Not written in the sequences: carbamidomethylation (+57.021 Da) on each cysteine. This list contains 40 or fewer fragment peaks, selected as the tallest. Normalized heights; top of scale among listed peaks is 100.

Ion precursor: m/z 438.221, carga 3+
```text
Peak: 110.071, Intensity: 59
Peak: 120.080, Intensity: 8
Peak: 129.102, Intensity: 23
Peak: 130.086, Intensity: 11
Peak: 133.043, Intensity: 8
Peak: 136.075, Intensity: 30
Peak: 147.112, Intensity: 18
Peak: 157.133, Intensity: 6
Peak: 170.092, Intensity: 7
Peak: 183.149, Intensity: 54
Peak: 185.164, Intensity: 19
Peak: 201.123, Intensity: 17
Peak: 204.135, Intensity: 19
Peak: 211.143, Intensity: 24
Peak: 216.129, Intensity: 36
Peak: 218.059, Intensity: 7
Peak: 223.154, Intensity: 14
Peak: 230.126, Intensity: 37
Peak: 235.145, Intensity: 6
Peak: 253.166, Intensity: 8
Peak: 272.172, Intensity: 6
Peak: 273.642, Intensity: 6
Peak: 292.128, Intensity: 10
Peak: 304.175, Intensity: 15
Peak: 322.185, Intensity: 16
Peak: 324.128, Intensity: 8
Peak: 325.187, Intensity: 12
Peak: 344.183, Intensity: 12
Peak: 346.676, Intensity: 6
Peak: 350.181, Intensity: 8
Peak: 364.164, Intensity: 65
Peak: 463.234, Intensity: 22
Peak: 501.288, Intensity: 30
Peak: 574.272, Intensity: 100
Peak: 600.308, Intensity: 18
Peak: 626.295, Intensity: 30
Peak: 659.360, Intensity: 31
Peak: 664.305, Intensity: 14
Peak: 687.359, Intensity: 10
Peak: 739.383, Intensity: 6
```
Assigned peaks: 574.272 is b5+; 364.164 is y3+; 110.071 is imm H; 230.126 is b4++; 659.360 is a6+; 136.075 is imm Y; 626.295 is y5+; 129.102 is y1-H2O+; 463.234 is y4+; 204.135 is y2+; 147.112 is y1+; 322.185 is b3+; 304.175 is b3-H2O+; 223.154 is a2+; 344.183 is b6++; 130.086 is y1-NH3+; 687.359 is b6+; 324.128 is internal-AHD; 133.043 is imm C(cam); 218.059 is internal-CG; 739.383 is y6+
Candidate: HIAHDIYVCGK (secure, 99%)
Modifications: only the fixed ones
Calculated mass: 1311.6394 Da
Explained intensity: 65%
Cleavages seen: 8 of 10
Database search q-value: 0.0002
Precursor neutral mass: 1311.641 Da
Order not fixed by the main ion series: H1-A3

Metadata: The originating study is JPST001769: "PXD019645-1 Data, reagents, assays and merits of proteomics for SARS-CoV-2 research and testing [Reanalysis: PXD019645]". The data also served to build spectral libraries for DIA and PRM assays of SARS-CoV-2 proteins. Digestion enzyme: trypsin. Recorded on Orbitrap Fusion Lumos.